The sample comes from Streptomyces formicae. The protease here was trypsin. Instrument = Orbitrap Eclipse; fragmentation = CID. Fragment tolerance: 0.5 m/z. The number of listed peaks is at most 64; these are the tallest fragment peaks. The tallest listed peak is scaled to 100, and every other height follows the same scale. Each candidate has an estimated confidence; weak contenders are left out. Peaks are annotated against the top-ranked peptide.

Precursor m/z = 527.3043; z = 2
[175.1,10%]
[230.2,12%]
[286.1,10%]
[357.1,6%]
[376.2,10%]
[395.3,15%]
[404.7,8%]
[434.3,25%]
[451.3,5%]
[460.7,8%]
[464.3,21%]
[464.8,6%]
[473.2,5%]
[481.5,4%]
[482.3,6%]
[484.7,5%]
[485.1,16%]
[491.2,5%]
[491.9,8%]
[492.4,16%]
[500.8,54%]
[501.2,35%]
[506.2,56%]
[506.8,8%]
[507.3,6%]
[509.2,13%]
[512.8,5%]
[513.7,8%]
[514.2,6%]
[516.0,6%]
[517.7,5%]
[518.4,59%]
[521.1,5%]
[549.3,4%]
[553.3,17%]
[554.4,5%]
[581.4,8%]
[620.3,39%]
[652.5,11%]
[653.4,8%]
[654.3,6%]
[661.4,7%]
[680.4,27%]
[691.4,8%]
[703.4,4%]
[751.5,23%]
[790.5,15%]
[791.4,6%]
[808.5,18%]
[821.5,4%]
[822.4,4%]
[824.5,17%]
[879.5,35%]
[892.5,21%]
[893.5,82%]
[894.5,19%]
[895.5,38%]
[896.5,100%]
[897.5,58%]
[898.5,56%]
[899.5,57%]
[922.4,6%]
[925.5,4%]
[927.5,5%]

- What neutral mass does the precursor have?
  1052.594 Da; that is (m/z − 1.00728) times 2.

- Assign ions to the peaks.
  [(518.4, "parent-18(2+)"), (620.3, "y_6"), (879.5, "b_6"), (680.4, "b_3"), (434.3, "b_1"), (751.5, "b_4"), (808.5, "b_5"), (553.3, "a_2"), (790.5, "b_5-18"), (652.5, "a_3"), (175.1, "y_1"), (286.1, "y_3-17"), (581.4, "b_2"), (791.4, "b_5-18 13C"), (357.1, "y_4-17")]

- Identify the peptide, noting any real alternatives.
  (tmtpro)-EFVAGAR - 99%

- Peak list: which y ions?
  y1 and y6.

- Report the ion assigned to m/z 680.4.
  The m/z 680.4 peak is b_3, meaning the first 3 residues (EFV), charge 1+.

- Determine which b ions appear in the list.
  b1, b2, b3, b4, b5 and b6.

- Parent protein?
  Uncharacterized protein (KY5_6033, A0A291QH70), residues 151 to 157.